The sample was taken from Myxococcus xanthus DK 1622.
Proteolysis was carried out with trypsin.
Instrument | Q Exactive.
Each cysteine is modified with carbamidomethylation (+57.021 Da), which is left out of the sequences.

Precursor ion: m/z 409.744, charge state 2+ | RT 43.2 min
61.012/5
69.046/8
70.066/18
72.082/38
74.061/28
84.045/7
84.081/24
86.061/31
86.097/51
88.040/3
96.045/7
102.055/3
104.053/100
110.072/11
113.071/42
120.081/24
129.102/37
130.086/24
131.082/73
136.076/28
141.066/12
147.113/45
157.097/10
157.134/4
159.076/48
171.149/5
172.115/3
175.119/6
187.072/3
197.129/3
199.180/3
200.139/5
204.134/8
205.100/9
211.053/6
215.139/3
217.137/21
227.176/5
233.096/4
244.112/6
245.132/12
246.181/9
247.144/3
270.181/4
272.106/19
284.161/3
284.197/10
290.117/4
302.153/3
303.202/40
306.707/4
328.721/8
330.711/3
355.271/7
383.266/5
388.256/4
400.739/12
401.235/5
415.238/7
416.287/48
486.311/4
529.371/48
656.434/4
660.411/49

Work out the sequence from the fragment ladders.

Precursor m/z 409.744, charge 2+, neutral mass 817.473 Da.

The y-ion series, read from the C-terminus, with a start of 19.018 (water plus a proton):
y1 147.113: +128.095 = K
y2 246.181: +99.068 = V
y3 303.202: +57.021 = G
y4 416.287: +113.085 = L/I
y5 529.371: +113.084 = L/I
y6 660.411: +131.040 = M
Delta mass, final y ion to intact peptide (MH+): 158.07 = maybe A + S, or G + T; order not shown

b series, read from the N-terminus, starting from a proton (1.007):
b2 159.076: +158.069 = maybe A + S, or G + T; order not shown
b3 290.117: +131.041 = M

These steps get as far as [gap 158.069]MLLGVK, leaving the gaps open. Leu and Ile weigh the same, so both are written L.

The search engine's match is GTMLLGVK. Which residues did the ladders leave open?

- GT: calculated 158.069, observed 158.069
Peptide mass: 817.473 Da (calculated).

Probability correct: 99%
Ion assignments:
104.053  immonium M
131.082  a2
86.097  immonium L/I
660.411  y6
159.076  b2
416.287  y4
529.371  y5
147.113  y1
303.202  y3
72.082  immonium V
129.102  y1-H2O
74.061  immonium T
130.086  y1-NH3
84.081  immonium K-NH3
217.137  int. ML-CO
272.106  b3-H2O
141.066  b2-H2O
245.132  int. ML
400.739  prec-H2O 2+
284.197  int. LLG
157.097  int. GV
246.181  y2
205.100  int. TM-CO
415.238  int. MLLG
227.176  int. LL
383.266  int. LLGV
401.235  prec-NH3 2+
290.117  b3
270.181  int. LGV
233.096  int. TM
199.180  int. LL-CO
330.711  y6 2+